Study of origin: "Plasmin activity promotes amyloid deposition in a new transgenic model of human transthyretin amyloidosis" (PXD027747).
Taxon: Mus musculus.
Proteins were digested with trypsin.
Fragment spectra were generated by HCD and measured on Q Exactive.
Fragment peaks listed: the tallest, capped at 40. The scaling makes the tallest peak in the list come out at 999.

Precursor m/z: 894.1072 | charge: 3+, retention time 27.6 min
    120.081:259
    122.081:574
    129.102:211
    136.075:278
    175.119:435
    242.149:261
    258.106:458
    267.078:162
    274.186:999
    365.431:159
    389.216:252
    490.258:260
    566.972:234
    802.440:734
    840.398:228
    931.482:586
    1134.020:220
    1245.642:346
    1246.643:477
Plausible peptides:
1) YCGQLQMIQEQISNLEAQITDVR (prob. 90%)
Formula: C113H186N32O39S2
Mass error: +0.1 ppm
Intensity explained: 74%
Cleavages seen: 8 of 22
Protein: Keratin, type I cytoskeletal 9 (KRT9, P35527)
Residues: 405-427
Species: Homo sapiens
Ion assignments:
Imm-Y	136.08
y1	175.12
int. QL	242.15
int. QE	258.11
b2	267.08
y2	274.19
y3	389.22
y4	490.26
y7	802.44
y8	931.48
y11	1245.64
y11+i	1246.64